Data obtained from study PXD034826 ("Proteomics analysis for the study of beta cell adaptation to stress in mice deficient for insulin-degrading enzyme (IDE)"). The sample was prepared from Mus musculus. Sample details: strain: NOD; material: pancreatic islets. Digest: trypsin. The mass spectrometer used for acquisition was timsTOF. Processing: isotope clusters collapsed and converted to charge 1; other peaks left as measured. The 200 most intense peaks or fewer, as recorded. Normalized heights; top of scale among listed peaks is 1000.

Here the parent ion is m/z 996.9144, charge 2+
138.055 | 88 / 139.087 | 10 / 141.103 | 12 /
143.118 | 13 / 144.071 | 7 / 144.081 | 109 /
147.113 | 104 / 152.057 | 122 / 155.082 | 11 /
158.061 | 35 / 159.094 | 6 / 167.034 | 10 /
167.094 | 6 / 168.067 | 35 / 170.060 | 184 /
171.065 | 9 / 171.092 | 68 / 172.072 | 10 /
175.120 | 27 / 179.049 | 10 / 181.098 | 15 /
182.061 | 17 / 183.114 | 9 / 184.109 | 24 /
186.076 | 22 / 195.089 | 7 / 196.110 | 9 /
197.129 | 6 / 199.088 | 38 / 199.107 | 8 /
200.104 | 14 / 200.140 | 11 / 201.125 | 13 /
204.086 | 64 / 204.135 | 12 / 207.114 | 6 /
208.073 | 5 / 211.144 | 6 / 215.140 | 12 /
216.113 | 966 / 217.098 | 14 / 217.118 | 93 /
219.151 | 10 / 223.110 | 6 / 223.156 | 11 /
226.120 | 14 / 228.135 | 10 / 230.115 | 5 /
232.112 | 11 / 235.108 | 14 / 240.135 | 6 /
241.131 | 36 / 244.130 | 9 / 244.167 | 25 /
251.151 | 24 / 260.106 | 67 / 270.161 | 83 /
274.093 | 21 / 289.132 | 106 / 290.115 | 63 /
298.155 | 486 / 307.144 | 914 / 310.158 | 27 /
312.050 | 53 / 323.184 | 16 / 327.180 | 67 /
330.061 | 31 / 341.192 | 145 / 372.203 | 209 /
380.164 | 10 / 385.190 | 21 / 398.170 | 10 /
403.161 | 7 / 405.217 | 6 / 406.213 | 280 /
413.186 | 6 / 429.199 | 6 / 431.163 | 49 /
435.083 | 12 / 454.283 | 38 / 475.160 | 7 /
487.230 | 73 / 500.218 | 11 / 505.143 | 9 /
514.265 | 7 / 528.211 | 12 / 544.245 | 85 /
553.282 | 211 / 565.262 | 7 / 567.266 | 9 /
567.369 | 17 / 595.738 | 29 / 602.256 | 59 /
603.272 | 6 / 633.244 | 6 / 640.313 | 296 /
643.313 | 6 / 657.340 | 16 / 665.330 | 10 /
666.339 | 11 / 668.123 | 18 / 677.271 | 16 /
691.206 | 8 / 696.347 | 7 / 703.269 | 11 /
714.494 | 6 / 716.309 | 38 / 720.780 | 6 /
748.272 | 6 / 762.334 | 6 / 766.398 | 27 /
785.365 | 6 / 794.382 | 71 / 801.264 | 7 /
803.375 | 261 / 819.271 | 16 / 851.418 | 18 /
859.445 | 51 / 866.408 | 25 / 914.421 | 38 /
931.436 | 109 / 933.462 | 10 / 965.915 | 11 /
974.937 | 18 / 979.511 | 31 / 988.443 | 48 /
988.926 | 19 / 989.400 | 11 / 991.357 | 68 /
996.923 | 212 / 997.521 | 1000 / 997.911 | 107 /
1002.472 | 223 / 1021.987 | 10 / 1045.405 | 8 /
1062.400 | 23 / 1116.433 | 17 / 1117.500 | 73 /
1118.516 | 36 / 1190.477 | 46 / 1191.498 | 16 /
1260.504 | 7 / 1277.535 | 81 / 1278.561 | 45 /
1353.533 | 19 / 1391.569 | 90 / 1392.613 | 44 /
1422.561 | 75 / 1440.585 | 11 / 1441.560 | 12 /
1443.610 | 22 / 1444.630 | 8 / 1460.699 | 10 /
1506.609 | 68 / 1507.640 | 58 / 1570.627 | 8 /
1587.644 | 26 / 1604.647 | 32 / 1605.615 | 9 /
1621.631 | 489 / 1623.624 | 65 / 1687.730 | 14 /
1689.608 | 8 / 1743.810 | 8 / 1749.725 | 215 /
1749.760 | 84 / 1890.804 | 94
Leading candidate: [+57.0215]-WKDDNC[+57.0215]DAQYSFVC[+57.0215]K
Probability: 80%
Not ruled out: WK[+57.0215]DDNC[+57.0215]DAQYSFVC[+57.0215]K, probability 5%
These differ only in where the modification sits.
Taxon: Mus musculus | Precursor neutral mass: 1991.814 Da
Peak labels (first sequence): 147.11 is y1 +K | 307.14 is y2 +C[+57.0215] | 406.21 is y3 +V | 553.28 is y4 +F | 640.31 is y5 +S | 803.38 is y6 +Y | 931.44 is y7 +Q | 1002.47 is y8 +A | 1117.50 is y9 +D | 1277.54 is y10 +C[+57.0215] | 1391.57 is y11 +N | 1506.61 is y12 +D | 1621.63 is y13 +D | 1749.73 is y14 +K | 372.20 is b2 +[+57.0215]-WK | 487.23 is b3 +D | 602.26 is b4 +D | 716.31 is b5 +N | 991.36 is b7 +C[+57.0215]D | 1062.40 is b8 +A | 595.74 is b9²⁺ +Q | 1353.53 is b10 +Y | 677.27 is b10²⁺ | 720.78 is b11²⁺ +S | 289.13 is y2-H2O | 290.12 is y2-NH3 | 785.37 is y6-H2O | 914.42 is y7-NH3 | 1260.50 is y10-NH3 | 1422.56 is b11-H2O | 216.11 is a1 | 996.92 is parent²⁺ | 200.10 is AQ internal | 207.11 is SF-CO internal | 217.10 is SF-H2O internal | 232.11 is VC[+57.0215]-CO internal | 235.11 is SF internal | 244.13 is KD internal | 260.11 is VC[+57.0215] internal | 380.16 is YSF-H2O internal | 398.17 is YSF internal | 475.16 is C[+57.0215]DAQ internal | 159.09 is immonium W | 217.12 is a1+i